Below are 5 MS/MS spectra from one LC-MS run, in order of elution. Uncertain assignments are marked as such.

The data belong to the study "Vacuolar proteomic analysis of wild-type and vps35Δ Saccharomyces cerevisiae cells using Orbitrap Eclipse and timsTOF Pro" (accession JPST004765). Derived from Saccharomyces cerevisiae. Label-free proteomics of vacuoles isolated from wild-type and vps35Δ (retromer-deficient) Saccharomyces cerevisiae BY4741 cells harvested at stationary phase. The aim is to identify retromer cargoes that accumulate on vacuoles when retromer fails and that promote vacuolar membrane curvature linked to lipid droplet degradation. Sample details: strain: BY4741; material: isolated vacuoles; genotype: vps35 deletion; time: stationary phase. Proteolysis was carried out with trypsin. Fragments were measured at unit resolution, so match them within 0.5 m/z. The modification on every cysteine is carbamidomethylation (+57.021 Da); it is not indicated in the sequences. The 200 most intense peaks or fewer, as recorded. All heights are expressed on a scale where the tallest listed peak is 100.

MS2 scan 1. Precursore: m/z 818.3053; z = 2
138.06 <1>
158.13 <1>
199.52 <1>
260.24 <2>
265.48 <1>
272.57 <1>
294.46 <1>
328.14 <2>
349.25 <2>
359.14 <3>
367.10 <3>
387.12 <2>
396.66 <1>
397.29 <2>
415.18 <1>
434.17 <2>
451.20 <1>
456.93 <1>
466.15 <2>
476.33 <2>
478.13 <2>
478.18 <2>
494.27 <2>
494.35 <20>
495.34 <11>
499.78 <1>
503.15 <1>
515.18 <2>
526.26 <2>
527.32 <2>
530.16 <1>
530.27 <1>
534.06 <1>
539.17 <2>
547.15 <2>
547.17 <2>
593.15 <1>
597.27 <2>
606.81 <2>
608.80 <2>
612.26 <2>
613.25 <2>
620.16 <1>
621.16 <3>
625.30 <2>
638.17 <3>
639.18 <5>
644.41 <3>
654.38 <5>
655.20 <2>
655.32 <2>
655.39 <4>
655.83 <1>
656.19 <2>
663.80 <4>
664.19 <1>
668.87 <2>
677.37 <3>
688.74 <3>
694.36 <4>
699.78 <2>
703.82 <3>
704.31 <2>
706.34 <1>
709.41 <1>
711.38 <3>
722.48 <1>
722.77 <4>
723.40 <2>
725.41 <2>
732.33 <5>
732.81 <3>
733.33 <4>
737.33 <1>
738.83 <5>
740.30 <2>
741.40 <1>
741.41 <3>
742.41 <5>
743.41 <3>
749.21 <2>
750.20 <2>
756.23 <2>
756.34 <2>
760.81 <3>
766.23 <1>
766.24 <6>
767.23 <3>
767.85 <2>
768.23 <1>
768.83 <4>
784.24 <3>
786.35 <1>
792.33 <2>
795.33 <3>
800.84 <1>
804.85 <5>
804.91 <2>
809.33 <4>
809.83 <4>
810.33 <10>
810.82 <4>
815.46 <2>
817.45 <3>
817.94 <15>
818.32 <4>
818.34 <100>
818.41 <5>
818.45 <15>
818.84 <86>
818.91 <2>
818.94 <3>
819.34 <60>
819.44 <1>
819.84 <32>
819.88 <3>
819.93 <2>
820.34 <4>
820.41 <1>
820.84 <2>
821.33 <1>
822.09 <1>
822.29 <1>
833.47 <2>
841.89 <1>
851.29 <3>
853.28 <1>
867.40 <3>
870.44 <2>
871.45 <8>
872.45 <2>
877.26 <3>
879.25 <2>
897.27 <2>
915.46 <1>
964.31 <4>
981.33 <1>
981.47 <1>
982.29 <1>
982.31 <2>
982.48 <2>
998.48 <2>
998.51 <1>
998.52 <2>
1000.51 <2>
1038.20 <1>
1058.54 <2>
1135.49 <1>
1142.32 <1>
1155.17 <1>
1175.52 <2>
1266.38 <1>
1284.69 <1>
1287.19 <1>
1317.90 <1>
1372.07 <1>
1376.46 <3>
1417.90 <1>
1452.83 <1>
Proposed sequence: no confident match
Observed mass: 1634.596 Da

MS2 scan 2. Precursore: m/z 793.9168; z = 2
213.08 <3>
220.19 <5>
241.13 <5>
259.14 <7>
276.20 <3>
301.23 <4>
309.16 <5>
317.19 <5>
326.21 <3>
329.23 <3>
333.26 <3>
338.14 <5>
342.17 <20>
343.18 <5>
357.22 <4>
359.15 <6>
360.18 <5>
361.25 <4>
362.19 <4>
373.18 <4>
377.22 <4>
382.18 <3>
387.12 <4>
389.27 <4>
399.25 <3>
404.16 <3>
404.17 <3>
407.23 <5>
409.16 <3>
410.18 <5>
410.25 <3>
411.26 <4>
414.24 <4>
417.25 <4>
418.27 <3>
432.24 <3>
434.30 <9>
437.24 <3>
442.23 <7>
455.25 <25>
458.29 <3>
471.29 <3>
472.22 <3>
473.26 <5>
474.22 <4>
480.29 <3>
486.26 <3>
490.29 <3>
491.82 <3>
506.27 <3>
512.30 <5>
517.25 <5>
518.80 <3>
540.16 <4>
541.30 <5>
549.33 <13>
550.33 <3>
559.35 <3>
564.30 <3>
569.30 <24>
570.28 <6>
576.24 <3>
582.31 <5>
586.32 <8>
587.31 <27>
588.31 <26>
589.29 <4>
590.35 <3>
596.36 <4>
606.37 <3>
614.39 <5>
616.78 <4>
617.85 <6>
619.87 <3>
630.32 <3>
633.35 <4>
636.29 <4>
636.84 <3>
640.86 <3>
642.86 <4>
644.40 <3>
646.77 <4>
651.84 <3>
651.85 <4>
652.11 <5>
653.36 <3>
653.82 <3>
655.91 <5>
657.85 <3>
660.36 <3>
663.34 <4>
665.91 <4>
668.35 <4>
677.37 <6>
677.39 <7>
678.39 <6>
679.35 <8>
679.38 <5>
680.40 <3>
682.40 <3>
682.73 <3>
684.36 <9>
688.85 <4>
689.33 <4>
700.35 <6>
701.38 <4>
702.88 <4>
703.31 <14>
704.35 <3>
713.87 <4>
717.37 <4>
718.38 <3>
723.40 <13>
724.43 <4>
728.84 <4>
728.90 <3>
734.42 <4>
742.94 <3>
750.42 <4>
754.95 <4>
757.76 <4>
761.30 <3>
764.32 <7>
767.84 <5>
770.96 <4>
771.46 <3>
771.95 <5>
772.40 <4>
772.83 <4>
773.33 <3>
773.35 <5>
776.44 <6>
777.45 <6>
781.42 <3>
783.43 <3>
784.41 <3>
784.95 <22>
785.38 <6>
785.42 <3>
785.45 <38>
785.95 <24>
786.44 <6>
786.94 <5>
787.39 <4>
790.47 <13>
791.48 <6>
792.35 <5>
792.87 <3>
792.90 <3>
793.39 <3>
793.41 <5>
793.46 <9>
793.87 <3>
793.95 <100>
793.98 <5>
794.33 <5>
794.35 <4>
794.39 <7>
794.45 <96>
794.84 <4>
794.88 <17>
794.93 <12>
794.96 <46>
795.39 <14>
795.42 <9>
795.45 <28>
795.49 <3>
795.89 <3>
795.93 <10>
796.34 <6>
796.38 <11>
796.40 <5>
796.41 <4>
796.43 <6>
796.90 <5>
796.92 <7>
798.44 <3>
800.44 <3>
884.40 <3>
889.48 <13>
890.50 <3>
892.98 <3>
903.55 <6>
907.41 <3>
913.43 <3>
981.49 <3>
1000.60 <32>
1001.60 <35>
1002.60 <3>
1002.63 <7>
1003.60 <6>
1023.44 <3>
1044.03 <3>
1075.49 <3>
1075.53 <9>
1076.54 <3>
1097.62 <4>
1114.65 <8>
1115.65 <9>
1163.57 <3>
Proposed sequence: unknown
Observed mass: 1585.819 Da

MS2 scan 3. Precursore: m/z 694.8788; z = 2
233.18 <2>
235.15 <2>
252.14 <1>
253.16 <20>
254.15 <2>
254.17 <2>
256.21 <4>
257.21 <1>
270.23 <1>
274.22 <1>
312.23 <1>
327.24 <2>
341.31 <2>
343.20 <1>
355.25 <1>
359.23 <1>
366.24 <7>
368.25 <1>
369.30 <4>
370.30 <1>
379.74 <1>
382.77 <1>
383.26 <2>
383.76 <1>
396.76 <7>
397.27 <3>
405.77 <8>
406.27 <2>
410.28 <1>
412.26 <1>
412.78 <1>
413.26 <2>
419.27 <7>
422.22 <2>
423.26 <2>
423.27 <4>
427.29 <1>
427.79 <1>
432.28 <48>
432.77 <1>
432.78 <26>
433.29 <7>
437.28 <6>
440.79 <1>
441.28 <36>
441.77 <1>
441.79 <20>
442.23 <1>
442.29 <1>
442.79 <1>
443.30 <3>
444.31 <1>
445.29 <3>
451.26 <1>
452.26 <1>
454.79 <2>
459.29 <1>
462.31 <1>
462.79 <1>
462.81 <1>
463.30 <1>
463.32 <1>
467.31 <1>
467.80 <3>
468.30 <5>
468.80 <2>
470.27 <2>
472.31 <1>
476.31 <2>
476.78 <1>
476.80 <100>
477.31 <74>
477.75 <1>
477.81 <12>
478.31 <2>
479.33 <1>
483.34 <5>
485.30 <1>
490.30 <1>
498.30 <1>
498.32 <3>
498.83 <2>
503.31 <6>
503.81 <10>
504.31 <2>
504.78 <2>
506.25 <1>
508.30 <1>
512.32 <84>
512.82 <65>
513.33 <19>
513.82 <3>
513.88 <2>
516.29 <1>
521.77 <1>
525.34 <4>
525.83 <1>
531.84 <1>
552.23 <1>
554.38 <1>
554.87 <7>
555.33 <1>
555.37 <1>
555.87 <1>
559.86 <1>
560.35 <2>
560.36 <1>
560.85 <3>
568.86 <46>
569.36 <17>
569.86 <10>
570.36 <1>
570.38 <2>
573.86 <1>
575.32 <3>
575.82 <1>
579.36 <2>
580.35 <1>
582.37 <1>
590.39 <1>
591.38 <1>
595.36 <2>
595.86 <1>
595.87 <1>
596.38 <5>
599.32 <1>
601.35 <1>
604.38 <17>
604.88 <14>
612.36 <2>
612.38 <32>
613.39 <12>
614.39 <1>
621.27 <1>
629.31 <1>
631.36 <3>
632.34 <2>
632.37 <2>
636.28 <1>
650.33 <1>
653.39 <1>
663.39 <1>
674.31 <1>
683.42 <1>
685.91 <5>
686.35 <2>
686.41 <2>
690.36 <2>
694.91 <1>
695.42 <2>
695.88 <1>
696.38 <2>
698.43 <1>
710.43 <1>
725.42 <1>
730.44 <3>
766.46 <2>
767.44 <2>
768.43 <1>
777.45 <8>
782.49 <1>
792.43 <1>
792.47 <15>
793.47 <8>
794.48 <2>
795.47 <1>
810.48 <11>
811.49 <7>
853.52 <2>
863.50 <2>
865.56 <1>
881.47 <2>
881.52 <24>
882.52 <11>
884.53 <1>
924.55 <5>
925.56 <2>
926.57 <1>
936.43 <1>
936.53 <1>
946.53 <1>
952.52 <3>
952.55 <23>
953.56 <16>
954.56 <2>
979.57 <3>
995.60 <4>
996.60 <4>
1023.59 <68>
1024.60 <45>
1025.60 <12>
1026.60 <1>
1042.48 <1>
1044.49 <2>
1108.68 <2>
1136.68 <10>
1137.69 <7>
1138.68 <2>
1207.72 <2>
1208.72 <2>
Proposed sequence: unidentified
Observed mass: 1387.743 Da

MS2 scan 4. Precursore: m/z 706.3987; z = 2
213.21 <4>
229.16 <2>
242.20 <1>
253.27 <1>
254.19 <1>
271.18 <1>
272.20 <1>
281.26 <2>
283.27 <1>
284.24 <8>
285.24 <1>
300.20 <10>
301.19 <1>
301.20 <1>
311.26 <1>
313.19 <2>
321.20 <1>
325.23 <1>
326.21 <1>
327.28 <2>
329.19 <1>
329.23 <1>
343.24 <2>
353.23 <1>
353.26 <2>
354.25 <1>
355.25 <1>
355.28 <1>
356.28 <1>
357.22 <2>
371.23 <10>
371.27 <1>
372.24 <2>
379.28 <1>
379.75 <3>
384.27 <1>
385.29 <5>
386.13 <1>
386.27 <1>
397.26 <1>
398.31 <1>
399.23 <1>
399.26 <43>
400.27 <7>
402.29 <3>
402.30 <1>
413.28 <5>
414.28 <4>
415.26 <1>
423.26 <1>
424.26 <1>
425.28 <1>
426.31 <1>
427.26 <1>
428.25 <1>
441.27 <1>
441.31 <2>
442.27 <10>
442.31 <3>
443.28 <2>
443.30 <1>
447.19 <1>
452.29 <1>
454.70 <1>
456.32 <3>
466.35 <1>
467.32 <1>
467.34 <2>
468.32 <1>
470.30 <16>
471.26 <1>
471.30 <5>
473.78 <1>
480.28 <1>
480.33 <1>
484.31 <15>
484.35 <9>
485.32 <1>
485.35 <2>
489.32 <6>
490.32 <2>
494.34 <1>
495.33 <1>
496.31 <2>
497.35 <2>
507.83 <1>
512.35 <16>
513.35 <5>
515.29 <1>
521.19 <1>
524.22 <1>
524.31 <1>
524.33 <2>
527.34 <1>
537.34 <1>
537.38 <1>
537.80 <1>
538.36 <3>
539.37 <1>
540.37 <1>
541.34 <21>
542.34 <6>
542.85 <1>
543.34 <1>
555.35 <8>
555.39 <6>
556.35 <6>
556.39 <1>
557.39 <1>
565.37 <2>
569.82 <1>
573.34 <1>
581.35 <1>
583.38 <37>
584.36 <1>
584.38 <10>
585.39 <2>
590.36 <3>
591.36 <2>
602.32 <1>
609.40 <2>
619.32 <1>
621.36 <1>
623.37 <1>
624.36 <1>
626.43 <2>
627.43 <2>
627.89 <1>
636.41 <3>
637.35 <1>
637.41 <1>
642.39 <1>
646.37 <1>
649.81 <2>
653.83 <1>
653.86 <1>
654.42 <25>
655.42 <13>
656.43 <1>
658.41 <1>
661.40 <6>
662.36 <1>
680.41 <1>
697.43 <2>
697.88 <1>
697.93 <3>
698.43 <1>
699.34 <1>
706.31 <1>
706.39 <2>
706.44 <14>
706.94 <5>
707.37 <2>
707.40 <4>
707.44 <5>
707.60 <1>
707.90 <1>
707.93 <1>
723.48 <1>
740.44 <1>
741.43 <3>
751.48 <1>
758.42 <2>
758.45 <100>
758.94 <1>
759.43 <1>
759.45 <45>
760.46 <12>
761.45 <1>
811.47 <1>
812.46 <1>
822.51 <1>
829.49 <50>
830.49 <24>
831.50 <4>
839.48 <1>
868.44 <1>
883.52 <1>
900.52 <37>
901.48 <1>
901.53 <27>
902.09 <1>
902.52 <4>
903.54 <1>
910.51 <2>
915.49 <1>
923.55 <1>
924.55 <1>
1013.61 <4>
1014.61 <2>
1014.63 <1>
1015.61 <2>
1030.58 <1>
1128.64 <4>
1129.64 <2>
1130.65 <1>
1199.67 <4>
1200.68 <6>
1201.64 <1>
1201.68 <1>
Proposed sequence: unassigned
Observed mass: 1410.783 Da

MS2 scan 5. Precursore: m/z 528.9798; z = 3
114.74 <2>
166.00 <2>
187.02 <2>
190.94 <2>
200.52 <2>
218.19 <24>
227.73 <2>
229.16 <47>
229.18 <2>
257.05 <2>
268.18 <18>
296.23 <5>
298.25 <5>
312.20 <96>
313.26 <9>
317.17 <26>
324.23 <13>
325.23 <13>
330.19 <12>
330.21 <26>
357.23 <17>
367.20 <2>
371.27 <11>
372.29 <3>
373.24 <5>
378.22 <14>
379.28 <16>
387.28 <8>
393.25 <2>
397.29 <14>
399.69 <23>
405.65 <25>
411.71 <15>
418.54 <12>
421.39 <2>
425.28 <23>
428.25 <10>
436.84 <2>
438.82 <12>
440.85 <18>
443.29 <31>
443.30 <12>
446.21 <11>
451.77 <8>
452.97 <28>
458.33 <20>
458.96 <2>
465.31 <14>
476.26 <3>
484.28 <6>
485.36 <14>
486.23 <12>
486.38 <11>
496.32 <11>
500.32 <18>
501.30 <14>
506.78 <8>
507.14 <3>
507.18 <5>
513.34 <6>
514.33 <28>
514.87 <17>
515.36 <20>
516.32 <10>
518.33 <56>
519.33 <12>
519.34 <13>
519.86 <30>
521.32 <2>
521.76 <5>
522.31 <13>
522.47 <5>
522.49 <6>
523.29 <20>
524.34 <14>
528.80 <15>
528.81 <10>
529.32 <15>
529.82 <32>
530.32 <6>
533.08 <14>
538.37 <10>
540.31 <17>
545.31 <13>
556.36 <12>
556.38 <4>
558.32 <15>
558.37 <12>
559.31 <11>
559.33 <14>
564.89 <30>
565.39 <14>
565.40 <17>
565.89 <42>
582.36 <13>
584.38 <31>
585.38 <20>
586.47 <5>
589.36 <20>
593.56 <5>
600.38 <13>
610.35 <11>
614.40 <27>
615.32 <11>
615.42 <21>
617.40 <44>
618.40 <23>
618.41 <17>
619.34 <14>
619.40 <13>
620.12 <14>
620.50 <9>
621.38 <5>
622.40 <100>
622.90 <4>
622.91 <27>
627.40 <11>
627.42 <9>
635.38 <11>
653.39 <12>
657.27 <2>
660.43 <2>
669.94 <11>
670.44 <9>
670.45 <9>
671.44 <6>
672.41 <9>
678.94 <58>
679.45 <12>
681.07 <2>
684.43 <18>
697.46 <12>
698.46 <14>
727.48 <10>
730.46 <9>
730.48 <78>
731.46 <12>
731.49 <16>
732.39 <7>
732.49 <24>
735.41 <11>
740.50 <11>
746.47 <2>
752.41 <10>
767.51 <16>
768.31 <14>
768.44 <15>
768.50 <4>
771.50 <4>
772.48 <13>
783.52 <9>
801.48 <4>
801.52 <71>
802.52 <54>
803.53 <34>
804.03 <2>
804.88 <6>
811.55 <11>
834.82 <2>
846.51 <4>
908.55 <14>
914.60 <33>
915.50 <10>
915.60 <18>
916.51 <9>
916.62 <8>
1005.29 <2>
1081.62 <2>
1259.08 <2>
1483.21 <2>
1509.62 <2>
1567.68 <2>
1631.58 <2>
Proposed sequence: none found
Observed mass: 1583.918 Da